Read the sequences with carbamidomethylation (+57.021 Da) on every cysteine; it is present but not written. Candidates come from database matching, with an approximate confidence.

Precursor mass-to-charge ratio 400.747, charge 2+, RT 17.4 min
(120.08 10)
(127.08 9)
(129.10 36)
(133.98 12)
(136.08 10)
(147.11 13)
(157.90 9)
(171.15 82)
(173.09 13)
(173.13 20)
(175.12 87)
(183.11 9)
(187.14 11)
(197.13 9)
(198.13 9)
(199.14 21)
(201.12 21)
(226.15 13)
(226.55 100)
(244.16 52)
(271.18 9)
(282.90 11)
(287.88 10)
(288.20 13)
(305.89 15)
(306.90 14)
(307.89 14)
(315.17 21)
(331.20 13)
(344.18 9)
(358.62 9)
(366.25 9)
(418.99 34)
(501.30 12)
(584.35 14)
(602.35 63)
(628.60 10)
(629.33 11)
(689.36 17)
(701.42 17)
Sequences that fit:
#1 VVTVASPK	high
Modified residues: none
Formula: C36H65N9O11
Calculated monoisotopic mass: 799.4804 Da
Explained intensity: 37%
Bonds covered: 6 of 7
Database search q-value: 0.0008
Observed mass: 799.479 Da
Annotation: 147.11 (y1); 244.16 (y2); 331.20 (y3); 501.30 (y5); 602.35 (y6); 701.42 (y7); 199.14 (b2); 129.10 (y1-H2O); 226.15 (y2-H2O); 171.15 (a2)

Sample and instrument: Sample organism: Fomitopsis pinicola. The protein sample was treated with trypsin for digestion. For these measurements the instrument was Orbitrap Exploris 480.